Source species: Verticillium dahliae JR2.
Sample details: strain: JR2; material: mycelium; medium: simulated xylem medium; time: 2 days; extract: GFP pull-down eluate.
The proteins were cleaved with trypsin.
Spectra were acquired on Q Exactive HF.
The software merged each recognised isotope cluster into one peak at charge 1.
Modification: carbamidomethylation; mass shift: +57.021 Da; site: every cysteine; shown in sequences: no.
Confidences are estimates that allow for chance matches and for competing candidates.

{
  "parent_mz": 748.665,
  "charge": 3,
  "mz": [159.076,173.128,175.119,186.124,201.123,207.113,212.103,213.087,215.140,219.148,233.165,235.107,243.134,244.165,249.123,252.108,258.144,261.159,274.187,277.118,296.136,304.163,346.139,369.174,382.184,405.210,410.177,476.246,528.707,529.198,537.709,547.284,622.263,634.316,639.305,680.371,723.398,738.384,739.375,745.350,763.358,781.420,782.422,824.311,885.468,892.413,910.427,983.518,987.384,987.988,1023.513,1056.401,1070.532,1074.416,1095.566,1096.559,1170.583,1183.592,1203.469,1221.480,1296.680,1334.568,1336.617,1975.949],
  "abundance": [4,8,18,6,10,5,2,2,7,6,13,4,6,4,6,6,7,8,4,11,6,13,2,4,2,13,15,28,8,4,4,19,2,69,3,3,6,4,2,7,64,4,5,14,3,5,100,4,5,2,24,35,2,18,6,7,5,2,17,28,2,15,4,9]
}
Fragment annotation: y(1) +R = 175.119, y(2) +E = 304.163, y(3) +T = 405.210, y(4) +A = 476.246, y(5) +A = 547.284, y(6) +S = 634.316, y(7) +E = 763.358, y(7) 2+ = 382.184, y(8) +F = 910.427, y(9) +L = 1023.513, y(10) +F = 1170.583, b(2) +SA = 159.076, b(3) +H = 296.136, b(4) +N = 410.177, b(6) +PD = 622.263, b(8) +SD = 824.311, b(9) +Y = 987.384, b(10) +S = 1074.416, b(10) 2+ = 537.709, b(11) +F = 1221.480, b(12) +L = 1334.568, y(7)-H2O = 745.350, y(8)-H2O = 892.413, b(7)-H2O 2+ = 346.139, b(10)-H2O = 1056.401, b(10)-H2O 2+ = 528.707, b(10)-NH3 2+ = 529.198, b(11)-H2O = 1203.469, int(SF-CO) = 207.113, int(NP) = 212.103, int(PD) = 213.087, int(FL-CO) = 233.165, int(SF) = 235.107, int(FE-CO) = 249.123, int(HN) = 252.108, int(FL) = 261.159, int(FE) = 277.118
Peptide: SAHNPDSDYSFLFESAATER 0.99
Theoretical neutral mass: 2242.9767 Da; Explained intensity: 82%; Bond coverage: 16 of 19; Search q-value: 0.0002; Neutral mass: 2242.973 Da; Termini: one end was not made by the enzyme; Residues the ladder does not order: S1-A2, P5-D6, S7-D8